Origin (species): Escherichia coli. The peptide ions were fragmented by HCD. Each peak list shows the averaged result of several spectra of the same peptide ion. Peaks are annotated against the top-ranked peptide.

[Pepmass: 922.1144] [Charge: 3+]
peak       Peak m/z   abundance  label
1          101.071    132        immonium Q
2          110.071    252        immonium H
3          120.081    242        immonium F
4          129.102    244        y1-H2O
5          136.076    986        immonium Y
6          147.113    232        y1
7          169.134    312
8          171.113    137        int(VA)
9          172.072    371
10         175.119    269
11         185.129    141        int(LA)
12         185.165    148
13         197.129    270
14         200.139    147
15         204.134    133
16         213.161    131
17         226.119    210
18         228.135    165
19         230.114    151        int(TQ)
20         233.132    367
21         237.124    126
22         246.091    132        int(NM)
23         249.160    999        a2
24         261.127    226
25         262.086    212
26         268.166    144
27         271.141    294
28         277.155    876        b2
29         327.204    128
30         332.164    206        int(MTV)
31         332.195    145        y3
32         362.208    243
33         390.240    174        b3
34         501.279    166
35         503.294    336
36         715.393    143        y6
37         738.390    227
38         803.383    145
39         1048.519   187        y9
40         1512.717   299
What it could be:
1) IYLATTYSETQNMTVFADHFVANK, fairly high
Molecular formula: C125H186N30O39S | Intensity explained: 51% | Backbone bonds with an ion: 6 of 23 | Protein match: Putative outer membrane porin protein NmpC (nmpC, P21420) | Protein's organism: Escherichia coli